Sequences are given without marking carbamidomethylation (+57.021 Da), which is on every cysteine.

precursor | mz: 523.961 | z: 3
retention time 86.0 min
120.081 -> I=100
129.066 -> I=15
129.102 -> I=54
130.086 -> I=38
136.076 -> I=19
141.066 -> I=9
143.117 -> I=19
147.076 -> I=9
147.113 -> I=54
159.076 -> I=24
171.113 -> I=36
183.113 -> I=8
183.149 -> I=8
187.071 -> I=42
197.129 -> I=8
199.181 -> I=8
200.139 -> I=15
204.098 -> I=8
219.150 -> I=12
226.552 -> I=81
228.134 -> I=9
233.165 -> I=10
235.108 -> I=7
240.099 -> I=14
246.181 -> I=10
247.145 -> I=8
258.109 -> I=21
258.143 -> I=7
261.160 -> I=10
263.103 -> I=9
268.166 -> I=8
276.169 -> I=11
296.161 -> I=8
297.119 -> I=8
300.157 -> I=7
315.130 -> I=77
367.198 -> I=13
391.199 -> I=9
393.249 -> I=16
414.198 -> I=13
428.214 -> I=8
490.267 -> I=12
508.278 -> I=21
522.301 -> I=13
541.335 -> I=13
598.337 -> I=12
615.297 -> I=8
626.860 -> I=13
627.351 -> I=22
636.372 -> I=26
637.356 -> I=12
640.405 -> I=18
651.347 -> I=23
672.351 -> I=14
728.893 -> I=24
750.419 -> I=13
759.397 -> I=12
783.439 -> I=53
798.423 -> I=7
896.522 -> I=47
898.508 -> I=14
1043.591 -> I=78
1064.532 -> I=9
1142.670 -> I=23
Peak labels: 120.081 imm F; 129.102 y1-H2O; 130.086 y1-NH3; 143.117 a2; 147.113 y1; 159.076 internal GE-CO; 171.113 b2; 187.071 internal GE; 197.129 y3++; 200.139 internal QV-CO; 219.150 internal VF-CO; 228.134 internal QV; 233.165 internal FL-CO; 235.108 internal DF-CO; 240.099 internal EQ-H2O; 246.181 y2; 247.145 internal VF; 258.109 internal EQ; 261.160 internal FL; 263.103 internal DF; 276.169 internal FK; 297.119 internal GEQ-H2O; 300.157 b3; 315.130 internal GEQ; 391.199 internal FKD; 393.249 y3; 414.198 internal GEQV; 428.214 b4; 490.267 y4-H2O; 508.278 y4; 522.301 y8++; 626.860 y10-H2O++; 627.351 y10-NH3++; 636.372 y5; 728.893 y12++; 783.439 y6; 896.522 y7; 1043.591 y8; 1142.670 y9
Peptide candidates:
1. LGEQVFLFKDFVK [0.99]
Elemental formula: C77H116N16O19; Calculated mass: 1568.8603 Da; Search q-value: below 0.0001; Source protein: Glycogen debranching enzyme GlgX (Ferpe_0213, H9UA21); Residues whose order the peaks leave open: none

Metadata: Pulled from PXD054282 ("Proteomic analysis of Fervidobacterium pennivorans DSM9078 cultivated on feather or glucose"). The origin of the sample is Fervidobacterium pennivorans DSM 9078. Recorded for this sample: strain: DSM 9078; genome: CP003260. Protease used: trypsin. Measured on Orbitrap Exploris 480.